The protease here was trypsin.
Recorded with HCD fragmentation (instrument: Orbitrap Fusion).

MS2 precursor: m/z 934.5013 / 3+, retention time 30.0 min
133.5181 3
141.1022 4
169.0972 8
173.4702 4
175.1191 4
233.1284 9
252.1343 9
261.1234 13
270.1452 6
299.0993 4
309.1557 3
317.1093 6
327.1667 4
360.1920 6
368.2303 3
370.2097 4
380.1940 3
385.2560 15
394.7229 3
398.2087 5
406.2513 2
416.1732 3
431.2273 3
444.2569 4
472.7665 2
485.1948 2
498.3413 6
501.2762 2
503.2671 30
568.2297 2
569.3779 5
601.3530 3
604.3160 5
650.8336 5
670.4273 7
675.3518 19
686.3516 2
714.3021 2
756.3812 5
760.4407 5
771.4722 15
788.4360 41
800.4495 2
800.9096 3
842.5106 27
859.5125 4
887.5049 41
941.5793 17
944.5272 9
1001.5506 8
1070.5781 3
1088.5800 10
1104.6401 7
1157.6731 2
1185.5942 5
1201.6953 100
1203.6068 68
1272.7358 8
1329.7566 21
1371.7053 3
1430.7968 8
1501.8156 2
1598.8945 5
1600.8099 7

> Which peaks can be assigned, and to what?
1201.6953 → y11+
1203.6068 → b11+
887.5049 → b7+
788.4360 → b6+
503.2671 → b3+
842.5106 → y8+
1329.7566 → y13+
675.3518 → b5+
941.5793 → y9+
385.2560 → y3+
771.4722 → y7+
261.1234 → int PY
1088.5800 → b10+
233.1284 → int PY-CO
944.5272 → b8+
252.1343 → int PAT-H2O
1272.7358 → y12+
1430.7968 → y14+
169.0972 → int PA
1001.5506 → b9+
670.4273 → y6+
1104.6401 → y10+
1600.8099 → b16+
360.1920 → int PYV
498.3413 → y4+
270.1452 → int PAT
317.1093 → int GGSD
569.3779 → y5+
1185.5942 → b11-H2O+
1598.8945 → y16+
760.4407 → a6+
604.3160 → b4+
859.5125 → a7+
141.1022 → int PA-CO
175.1191 → y1+
327.1667 → int PATG
601.3530 → y11++
1070.5781 → b10-H2O+
431.2273 → int APYV
368.2303 → y3-NH3+
1371.7053 → b13+

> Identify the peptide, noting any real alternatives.
1. [TMT6plex]-TGN[Deamidated]TALVGGSDPATGAPYVATTALPIR, probability 0.95